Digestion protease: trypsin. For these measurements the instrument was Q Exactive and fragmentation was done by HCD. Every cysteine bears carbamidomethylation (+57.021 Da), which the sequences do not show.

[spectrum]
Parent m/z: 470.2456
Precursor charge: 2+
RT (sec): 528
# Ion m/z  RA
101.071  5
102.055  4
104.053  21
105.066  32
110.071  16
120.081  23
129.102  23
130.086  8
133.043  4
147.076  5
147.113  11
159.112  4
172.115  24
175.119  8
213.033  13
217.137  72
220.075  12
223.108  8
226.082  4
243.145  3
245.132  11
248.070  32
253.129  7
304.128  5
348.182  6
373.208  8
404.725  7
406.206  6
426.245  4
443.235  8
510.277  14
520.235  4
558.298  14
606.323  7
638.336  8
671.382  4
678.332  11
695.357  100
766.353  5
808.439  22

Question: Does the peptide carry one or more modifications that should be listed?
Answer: No reportable modification.

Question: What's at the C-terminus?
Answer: H, histidine.

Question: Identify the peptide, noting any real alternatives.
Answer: MLGQTRPH, probability 99%

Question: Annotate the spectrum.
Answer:
101.071 Imm-Q
104.053 Imm-M
110.071 Imm-H
217.137 a(2)
245.132 b(2)
253.129 y(2)
348.182 y(6)++
404.725 y(7)++
443.235 int. GQTR
510.277 y(4)
638.336 y(5)
678.332 y(6)-NH3
695.357 y(6)
808.439 y(7)

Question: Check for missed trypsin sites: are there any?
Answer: No missed sites.

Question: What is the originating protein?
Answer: Focal adhesion kinase 1 (PTK2, Q05397), residues 1045 to 1052.

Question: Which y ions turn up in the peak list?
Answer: y2, y4, y5, y6 and y7.